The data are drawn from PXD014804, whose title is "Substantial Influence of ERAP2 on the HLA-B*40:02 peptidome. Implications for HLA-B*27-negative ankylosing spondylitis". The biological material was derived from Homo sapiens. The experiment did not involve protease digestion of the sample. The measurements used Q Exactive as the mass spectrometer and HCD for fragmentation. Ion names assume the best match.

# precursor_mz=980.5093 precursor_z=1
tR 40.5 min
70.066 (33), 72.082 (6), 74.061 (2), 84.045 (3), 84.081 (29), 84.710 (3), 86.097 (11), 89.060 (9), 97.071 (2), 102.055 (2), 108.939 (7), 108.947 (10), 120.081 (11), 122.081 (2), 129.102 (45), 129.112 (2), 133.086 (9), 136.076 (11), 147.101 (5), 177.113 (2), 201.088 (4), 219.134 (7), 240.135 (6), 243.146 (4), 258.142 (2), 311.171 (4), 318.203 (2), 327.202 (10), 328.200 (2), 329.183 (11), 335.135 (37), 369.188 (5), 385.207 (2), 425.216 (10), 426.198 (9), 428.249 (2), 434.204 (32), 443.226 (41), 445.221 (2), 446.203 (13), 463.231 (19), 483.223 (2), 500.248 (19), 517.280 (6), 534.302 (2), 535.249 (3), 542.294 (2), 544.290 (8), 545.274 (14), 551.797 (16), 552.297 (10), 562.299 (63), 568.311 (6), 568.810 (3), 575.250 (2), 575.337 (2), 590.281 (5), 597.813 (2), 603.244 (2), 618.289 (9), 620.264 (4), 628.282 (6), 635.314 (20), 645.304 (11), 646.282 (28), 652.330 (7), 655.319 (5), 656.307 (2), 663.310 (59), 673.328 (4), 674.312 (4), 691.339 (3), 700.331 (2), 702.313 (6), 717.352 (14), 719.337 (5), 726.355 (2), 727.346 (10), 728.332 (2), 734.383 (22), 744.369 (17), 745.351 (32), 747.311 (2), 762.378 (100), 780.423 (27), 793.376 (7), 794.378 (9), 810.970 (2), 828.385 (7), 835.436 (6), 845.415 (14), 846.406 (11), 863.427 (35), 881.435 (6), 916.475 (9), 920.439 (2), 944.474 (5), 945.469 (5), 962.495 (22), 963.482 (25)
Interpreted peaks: 762.378 = b7+, 663.310 = b6+, 443.226 = b4+, 335.135 = NGY internal, 863.427 = b8+, 745.351 = b7-NH3+, 434.204 = NGYV internal, 84.081 = K-NH3 immonium, 646.282 = b6-NH3+, 780.423 = y7+, 963.482 = precursor-NH3+, 734.383 = a7+, 962.495 = precursor-H2O+, 635.314 = a6+, 500.248 = b5+, 463.231 = KNGY internal, 744.369 = b7-H2O+, 845.415 = b8-H2O+, 846.406 = b8-NH3+, 136.076 = Y immonium, 645.304 = b6-H2O+, 329.183 = b3+, 425.216 = b4-H2O+, 426.198 = b4-NH3+, 219.134 = y2+, 652.330 = y6+, 72.082 = V immonium, 835.436 = a8+, 243.146 = KN internal, 201.088 = b2+, 84.045 = E-H2O immonium, 483.223 = b5-NH3+, 74.061 = T immonium, 102.055 = E immonium, 318.203 = y3+
Candidates: {"AEKNGYVTV": 0.99}
Chemical formula: C43H69N11O15; Calculated mass: 979.4975 Da; Error: +4.7 ppm; Explained intensity: 59%; Backbone bonds with an ion: 7 of 8; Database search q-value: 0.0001; Protein match: Vacuolar-sorting protein SNF8 (SNF8, Q96H20); Protein positions: 187-195; Precursor neutral mass: 979.502 Da; Residues the ladder does not order: A1-E2